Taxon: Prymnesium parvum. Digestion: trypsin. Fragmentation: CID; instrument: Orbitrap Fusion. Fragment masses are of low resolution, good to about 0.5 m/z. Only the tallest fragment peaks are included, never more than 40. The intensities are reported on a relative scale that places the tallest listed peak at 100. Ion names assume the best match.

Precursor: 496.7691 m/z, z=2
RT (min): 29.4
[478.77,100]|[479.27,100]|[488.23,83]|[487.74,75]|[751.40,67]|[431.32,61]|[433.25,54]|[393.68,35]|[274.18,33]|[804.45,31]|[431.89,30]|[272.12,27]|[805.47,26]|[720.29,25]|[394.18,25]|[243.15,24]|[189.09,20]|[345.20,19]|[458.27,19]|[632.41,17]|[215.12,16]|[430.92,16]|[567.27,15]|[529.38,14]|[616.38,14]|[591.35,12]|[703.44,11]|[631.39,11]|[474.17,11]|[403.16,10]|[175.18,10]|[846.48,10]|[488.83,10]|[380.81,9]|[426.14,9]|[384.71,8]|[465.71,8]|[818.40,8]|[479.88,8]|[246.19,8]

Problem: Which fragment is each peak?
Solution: 175.18 y1; 274.18 y2; 345.20 y3; 458.27 y4; 529.38 y5; 616.38 y6; 703.44 y7; 804.45 y8; 189.09 b2; 818.40 b9; 272.12 b3-H2O; 488.23 p-H2O^2

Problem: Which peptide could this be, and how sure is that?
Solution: TSTSSALAVR
Confidence in the match: 0.99